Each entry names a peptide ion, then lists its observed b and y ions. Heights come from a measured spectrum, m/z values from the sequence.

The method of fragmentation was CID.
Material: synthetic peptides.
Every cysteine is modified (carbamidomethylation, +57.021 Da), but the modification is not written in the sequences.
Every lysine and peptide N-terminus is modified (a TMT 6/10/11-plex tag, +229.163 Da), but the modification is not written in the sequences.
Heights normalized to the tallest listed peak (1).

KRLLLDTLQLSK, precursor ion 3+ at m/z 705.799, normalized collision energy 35
• 372.268/0.010 (b2(2+))
• 376.276/0.090 (y1)
• 463.308/0.120 (y2)
• 485.352/0.030 (b4(2+))
• 541.894/0.060 (b5(2+))
• 576.392/0.110 (y3)
• 587.428/0.090 (b1)
• 599.408/1.000 (b6(2+))
• 630.392/0.010 (y9(2+))
• 649.932/0.120 (b7(2+))
• 686.934/0.110 (y10(2+))
• 764.985/0.030 (y11(2+))
• 770.503/0.200 (b9(2+))
• 817.534/0.040 (y5)
• 827.045/0.060 (b10(2+))
• 856.613/0.010 (b3)
• 870.561/0.060 (b11(2+))
• 918.582/0.350 (y6)
• 969.697/0.020 (b4)
• 1033.609/0.020 (y7)
• 1197.808/0.030 (b6)

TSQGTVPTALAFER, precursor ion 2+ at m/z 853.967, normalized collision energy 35
• 304.162/0.030 (y2)
• 331.218/0.120 (b1)
• 418.250/0.120 (b2)
• 451.230/0.040 (y3)
• 522.267/0.080 (y4)
• 546.308/0.180 (b3)
• 603.330/0.110 (b4)
• 635.351/0.060 (y5)
• 704.378/0.480 (b5)
• 706.388/0.070 (y6)
• 803.446/0.950 (b6)
• 807.436/0.030 (y7)
• 904.489/1.000 (y8)
• 1001.547/0.080 (b8)
• 1003.557/0.200 (y9)
• 1072.584/0.130 (b9)
• 1104.605/0.130 (y10)
• 1161.626/0.430 (y11)
• 1185.668/0.160 (b10)
• 1256.705/0.140 (b11)
• 1289.685/0.120 (y12)
• 1376.717/0.320 (y13)
• 1403.773/0.040 (b12)
• 1532.816/0.160 (b13)

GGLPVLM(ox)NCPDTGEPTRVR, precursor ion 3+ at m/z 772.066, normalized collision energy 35
• 314.698/0.333 (y5(2+))
• 457.297/0.222 (b3)
• 458.254/1.000 (y8(2+))
• 653.418/0.222 (b5)
• 701.331/0.111 (y12(2+))
• 757.432/0.111 (y6)
• 1070.540/0.111 (b18(2+))
• 1399.691/0.222 (b11)